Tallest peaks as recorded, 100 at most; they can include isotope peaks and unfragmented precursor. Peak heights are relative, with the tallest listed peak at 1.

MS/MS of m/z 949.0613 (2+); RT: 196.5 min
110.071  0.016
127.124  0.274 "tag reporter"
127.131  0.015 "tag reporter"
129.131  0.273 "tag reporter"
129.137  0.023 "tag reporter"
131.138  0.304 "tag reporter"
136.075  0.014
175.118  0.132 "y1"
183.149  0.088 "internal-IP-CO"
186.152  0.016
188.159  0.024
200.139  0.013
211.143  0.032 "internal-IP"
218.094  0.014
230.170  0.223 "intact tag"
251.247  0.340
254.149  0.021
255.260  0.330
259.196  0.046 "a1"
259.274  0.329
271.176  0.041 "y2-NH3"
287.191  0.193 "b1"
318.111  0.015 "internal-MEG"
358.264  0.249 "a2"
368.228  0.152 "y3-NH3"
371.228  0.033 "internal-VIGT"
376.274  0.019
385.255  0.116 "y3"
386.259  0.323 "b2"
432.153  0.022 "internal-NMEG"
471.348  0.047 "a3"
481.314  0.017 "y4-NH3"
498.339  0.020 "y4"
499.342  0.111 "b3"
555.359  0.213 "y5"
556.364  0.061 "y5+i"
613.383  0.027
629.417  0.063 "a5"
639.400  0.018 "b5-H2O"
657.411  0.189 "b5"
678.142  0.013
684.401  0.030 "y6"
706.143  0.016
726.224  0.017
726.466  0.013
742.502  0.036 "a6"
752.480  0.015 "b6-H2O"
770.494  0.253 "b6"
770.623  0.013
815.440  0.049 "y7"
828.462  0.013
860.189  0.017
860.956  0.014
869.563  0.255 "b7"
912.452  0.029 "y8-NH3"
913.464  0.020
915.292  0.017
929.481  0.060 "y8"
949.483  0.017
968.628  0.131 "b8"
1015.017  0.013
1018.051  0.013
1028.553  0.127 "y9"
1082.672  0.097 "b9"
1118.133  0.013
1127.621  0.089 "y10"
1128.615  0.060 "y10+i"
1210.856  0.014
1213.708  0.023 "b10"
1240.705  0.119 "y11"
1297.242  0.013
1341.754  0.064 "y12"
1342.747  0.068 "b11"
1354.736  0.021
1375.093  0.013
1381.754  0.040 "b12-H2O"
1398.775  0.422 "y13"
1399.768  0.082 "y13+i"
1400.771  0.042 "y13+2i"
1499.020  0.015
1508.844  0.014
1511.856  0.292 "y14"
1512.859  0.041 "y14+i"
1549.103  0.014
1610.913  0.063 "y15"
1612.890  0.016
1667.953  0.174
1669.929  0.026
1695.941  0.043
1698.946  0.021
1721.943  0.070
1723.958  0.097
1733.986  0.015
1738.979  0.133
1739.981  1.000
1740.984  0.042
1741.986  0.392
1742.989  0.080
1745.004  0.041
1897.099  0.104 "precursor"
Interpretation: [TMT6plex]-GVIGTIVVNMEGIPIR [0.99]
Calculated mass: 1896.1069 Da; Precursor error: +0.6 ppm; Bonds covered: 14 of 15; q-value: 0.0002; Residues whose order the peaks leave open: P14-I15

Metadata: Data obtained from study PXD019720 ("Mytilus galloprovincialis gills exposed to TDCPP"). The biological material was derived from Mytilus galloprovincialis. Mediterranean mussels were exposed for 7 and 28 days to seawater (control), an acetone solvent control, or 10 µg/L of the flame retardant TDCPP, and their gill proteomes were compared. Gill protein pools from the six treatments were labelled with TMT 6-plex, with one pool per treatment in each of three multiplexed experiments. Each experiment was split into eight high-pH reversed-phase fractions. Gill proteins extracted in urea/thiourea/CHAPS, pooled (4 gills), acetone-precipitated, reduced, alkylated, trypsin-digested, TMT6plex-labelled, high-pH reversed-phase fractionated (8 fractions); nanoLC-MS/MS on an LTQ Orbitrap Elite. Recorded for this sample: run type: fraction series; material: gills; mixed conditions: control, solvent control (acetone) and TDCPP 10 µg/L at 7 and 28 days; extract: high pH reversed-phase peptide fraction; fraction: fraction 7. Digestion was done with trypsin. Instrument for these spectra: LTQ Orbitrap Elite.